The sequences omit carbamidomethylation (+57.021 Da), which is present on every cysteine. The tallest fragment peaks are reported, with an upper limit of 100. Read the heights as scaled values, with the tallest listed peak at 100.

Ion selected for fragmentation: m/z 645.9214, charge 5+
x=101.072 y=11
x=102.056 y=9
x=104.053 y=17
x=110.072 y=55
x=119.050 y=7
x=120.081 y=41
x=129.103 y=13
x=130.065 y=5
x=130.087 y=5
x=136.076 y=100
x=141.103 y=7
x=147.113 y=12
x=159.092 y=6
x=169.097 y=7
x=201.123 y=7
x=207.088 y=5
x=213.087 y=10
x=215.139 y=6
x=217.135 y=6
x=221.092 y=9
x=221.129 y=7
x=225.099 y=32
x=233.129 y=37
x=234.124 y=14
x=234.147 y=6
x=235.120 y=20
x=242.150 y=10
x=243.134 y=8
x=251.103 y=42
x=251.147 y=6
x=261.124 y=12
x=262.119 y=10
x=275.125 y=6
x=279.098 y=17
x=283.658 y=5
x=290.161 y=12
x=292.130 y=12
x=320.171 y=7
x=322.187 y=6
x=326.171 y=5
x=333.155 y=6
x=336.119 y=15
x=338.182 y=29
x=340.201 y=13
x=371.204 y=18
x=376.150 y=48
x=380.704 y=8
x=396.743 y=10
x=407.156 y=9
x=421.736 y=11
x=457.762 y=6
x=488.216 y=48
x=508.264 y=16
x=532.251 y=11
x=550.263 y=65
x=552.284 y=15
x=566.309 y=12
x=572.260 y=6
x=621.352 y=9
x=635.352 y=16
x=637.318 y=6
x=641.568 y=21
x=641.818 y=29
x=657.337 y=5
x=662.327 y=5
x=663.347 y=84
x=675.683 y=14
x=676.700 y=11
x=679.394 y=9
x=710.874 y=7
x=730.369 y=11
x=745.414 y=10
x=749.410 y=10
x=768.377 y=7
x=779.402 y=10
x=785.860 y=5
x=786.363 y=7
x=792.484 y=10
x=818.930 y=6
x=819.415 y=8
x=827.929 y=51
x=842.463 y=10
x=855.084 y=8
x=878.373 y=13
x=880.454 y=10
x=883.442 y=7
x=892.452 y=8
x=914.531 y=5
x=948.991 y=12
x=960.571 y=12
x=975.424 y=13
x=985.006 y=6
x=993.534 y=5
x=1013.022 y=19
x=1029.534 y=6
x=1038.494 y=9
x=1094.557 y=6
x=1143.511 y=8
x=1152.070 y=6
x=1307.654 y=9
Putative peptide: HSLPDLPYDYGALEPHIN(deam)AQIMQLHHSK, probability 55%; or HSLPDLPYDYGALEPHINAQ(deam)IMQLHHSK, probability 45%
From protein: Superoxide dismutase [Mn], mitochondrial (SOD2, P04179); Location: 26-53; Taxon: Homo sapiens; Neutral mass: 3224.571 Da
Labelled peaks, assuming the first: imm(Q) 101.07 | imm(E) 102.06 | imm(M) 104.05 | imm(H) 110.07 | y1-H2O 129.10 | y1-NH3 130.09 | imm(Y) 136.08 | y1 147.11 | int(SL) 201.12 | b2-H2O 207.09 | int(PD) 213.09 | int(LE-CO) 215.14 | int(YG) 221.09 | b2 225.10 | int(PY-CO) 233.13 | y2 234.15 | int(PH) 235.12 | int(QI) 242.15 | int(LE) 243.13 | int(YD-CO) 251.10 | int(PY) 261.12 | int(HH) 275.13 | int(YD) 279.10 | int(YGA) 292.13 | b3-H2O 320.17 | int(LPD) 326.17 | int(DYG) 336.12 | b3 338.18 | y3 371.20 | int(PYD) 376.15 | b7(2+) 380.70 | int(DYGA) 407.16 | y4 508.26 | b5-H2O 532.25 | b5 550.26 | y14(3+) 552.28 | y5 621.35 | a6 635.35 | int(PHIN(deam)AQ) 662.33 | b6 663.35 | y18(3+) 675.68 | y12(2+) 710.87 | y6 749.41 | y20(3+) 768.38 | y13(2+) 779.40 | y14-H2O(2+) 818.93 | y14-NH3(2+) 819.42 | y14(2+) 827.93 | y22(3+) 855.08 | y7 880.45 | y15-H2O(2+) 883.44 | y15(2+) 892.45 | y16(2+) 948.99 | y8 993.53 | y18(2+) 1013.02 | b9 1038.49 | y19(2+) 1094.56 | y20(2+) 1152.07 | y11 1307.65

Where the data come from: The sample was prepared from Homo sapiens. Recorded for this sample: material: cells; extract: HLA class I bound peptides (immunoprecipitation); fraction: SCX fraction 3. Precursor fragmentation: HCD.